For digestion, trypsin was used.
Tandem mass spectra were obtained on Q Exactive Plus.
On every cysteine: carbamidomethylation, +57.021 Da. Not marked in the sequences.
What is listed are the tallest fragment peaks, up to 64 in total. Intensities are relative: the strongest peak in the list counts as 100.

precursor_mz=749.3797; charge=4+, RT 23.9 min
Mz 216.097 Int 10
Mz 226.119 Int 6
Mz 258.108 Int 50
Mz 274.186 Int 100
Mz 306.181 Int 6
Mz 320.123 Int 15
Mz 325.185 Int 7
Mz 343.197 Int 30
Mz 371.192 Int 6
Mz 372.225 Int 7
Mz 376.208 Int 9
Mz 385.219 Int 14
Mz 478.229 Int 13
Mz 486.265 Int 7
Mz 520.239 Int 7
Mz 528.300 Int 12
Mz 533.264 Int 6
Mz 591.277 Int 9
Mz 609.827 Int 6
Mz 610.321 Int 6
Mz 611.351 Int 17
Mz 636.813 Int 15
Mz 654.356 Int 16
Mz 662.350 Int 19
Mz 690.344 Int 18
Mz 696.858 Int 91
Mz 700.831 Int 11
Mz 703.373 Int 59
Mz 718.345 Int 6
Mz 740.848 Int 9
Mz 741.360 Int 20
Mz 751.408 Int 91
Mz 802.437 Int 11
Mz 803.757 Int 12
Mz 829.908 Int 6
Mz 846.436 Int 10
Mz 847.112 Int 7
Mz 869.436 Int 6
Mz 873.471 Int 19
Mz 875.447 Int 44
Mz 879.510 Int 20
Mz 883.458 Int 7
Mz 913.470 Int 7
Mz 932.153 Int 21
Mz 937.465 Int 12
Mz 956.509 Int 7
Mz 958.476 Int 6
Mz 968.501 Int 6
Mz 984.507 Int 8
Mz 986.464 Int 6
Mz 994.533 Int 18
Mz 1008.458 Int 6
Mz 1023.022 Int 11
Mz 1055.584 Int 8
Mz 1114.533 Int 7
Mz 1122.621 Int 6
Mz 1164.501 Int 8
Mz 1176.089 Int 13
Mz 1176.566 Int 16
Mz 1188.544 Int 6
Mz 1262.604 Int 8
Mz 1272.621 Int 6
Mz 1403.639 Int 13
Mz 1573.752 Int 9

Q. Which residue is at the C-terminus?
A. R, that is, arginine.

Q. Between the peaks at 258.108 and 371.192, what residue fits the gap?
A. It works out to 113.084, which fits leucine or isoleucine (L/I) (residue mass 113.084).

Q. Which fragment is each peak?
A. y2 (274.186), y4 (486.265), y6 (654.356), y7 (751.408), y7^2 (376.208), y8 (879.510), y9 (994.533), y10 (1122.621), y11^2 (611.351), y19^2 (968.501), y23^3 (803.757), y24^3 (846.436), y25^3 (875.447), y27^3 (932.153), b3 (258.108), b4 (371.192), b17^2 (829.908), b26^3 (869.436), a4 (343.197), internal SQ (216.097), internal KDK (372.225), internal PPAPD (478.229)

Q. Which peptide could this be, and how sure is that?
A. AEGISQSTERPAATSTADVKDKPPAPDVR [90%]

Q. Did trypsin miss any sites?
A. 1, after K20.

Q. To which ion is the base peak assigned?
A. The peak at m/z 274.186 is assigned to y2, which represents the last 2 residues (VR), charge 1+.

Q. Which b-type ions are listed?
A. b3, b4, b17 and b26.